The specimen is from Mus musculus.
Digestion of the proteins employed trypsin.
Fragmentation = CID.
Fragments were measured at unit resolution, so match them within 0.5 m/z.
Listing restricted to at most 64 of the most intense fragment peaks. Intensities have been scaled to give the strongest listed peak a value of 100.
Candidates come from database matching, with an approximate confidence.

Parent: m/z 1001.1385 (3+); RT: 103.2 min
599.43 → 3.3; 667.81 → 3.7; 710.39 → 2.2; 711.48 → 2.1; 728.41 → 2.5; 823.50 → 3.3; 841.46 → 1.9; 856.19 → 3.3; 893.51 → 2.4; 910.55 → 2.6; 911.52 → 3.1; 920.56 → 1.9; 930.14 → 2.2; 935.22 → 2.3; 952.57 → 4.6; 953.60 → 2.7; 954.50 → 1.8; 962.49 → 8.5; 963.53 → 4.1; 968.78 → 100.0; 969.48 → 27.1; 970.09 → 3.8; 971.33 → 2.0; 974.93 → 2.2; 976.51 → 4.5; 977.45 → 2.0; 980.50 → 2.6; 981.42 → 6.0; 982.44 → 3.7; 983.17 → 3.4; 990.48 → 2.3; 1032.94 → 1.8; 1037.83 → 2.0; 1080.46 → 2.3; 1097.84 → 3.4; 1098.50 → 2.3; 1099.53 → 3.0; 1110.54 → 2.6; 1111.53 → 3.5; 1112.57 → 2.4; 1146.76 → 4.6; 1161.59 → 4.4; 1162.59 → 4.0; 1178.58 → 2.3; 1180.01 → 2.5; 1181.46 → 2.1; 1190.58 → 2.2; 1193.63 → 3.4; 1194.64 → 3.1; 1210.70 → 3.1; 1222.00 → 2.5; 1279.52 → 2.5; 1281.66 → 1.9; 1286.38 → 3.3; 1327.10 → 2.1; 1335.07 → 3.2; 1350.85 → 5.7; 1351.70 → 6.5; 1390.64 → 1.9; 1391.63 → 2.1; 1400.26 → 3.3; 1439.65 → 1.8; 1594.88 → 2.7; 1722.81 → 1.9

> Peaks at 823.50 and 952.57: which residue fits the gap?
Difference 129.07, in line with glutamate (E) (residue mass 129.04).

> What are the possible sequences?
  [Gln->pyro-Glu]-QLEVEKLELQSALEEAEAS[Phospho]LEHEEGK (0.98)

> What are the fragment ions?
- y5, 599.43
- y6, 728.41
- b7, 823.50
- y7, 841.46
- y8-H3PO4, 910.55
- b8, 952.57
- b8 isotope, 953.60
- precursor-H3PO4+++, 968.78
- y18-H3PO4++, 976.51
- y9-H3PO4, 981.42
- y9-H3PO4 isotope, 982.44
- y8-H2O, 990.48
- y10-H3PO4, 1110.54
- y20++, 1146.76
- y21-H3PO4++, 1161.59
- y10-H2O, 1190.58
- y21++, 1210.70
- y11, 1279.52
- b23-H3PO4++, 1286.38
- b23++, 1335.07
- b24-H3PO4++, 1350.85
- b12, 1351.70
- y13-H3PO4, 1439.65